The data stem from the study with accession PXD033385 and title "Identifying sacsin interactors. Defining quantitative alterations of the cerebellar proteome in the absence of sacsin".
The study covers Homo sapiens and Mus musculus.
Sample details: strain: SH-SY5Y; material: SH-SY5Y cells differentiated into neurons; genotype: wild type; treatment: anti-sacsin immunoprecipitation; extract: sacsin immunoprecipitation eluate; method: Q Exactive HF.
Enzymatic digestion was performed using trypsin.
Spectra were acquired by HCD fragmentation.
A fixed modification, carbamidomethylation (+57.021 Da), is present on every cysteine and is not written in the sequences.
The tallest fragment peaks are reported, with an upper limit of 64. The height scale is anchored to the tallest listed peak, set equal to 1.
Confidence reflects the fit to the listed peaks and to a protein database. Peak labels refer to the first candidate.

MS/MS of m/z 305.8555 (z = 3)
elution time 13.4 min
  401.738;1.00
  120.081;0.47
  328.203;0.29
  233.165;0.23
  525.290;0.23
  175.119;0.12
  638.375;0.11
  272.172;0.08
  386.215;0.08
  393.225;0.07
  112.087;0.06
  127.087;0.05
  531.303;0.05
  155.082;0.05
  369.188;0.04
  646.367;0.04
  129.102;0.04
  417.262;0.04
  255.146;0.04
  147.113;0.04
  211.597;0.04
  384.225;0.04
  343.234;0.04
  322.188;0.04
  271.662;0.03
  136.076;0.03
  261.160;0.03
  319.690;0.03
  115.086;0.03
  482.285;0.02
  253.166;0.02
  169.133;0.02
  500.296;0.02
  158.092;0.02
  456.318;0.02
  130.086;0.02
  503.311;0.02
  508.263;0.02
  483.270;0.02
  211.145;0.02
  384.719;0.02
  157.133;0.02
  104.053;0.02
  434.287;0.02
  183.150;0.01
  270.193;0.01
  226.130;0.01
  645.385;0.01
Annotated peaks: 175.119: y1 +R, 272.172: y2 +P, 386.215: y3 +N, 271.662: y4^2+ +R, 328.203: y5^2+ +I, 401.738: y6^2+ +F, 261.160: b2 +IF, 158.092: y1-NH3, 255.146: y2-NH3, 369.188: y3-NH3, 525.290: y4-NH3, 638.375: y5-NH3, 319.690: y5-NH3^2+, 393.225: y6-NH3^2+, 233.165: a2, 270.193: int. IR, 417.262: int. FIR, 531.303: int. FIRN, 112.087: R-NH3 immonium, 120.081: F immonium
Top candidate: IFIRNPR (confidence 0.99)
Mods: none; Elemental formula: C42H70N14O9; Precursor mass error: -0.4 ppm; Bond coverage: 6 of 6; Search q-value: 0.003